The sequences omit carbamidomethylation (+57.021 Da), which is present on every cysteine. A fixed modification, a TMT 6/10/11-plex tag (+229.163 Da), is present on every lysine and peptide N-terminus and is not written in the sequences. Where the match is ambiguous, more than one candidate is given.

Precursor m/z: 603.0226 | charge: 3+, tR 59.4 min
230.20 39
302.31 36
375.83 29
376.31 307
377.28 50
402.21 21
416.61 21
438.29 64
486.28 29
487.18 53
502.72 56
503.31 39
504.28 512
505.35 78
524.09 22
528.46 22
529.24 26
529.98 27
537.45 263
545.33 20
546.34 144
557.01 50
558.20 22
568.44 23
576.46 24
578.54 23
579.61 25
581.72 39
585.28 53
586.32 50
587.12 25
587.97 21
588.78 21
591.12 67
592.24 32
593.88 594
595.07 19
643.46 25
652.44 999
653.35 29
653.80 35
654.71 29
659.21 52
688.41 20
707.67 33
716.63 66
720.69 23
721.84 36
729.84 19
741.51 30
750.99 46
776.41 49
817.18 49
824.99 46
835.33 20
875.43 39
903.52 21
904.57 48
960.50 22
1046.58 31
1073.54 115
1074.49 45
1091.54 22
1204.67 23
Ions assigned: {"376.31": "y1 +K", "776.41": "b5", "875.43": "b6 +V", "438.29": "b6++", "1091.54": "b8 +ES", "546.34": "b8++", "1204.67": "b9 +L", "652.44": "b10++ +V", "1073.54": "b8-H2O", "537.45": "b8-H2O++", "593.88": "b9-H2O++", "504.28": "y2 or a3", "377.28": "y1 iso1", "1074.49": "b8-H2O iso1"}
Potential peptides: {"QSSLMVESLVQK": "secure"}
Modifications: only the fixed ones
Elemental formula: C73[13C]8H141N17[15N]2O24S
Explained intensity: 66%
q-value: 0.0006
Source protein: 5'-methylthioadenosine/S-adenosylhomocysteine nucleosidase (mtnN, P0AF14)
Location: 217-228
Protein's organism: Escherichia coli
Observed mass: 1806.046 Da

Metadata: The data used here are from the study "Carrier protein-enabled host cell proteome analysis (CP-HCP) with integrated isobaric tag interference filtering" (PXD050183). The sample comes from Escherichia coli. Sample conditions: strain: DH5-alpha; material: cell lysate digest; medium: LB broth. Digestion was done with trypsin. Setup: Orbitrap Fusion, CID. The fragment scans are low resolution (about ±0.5 m/z).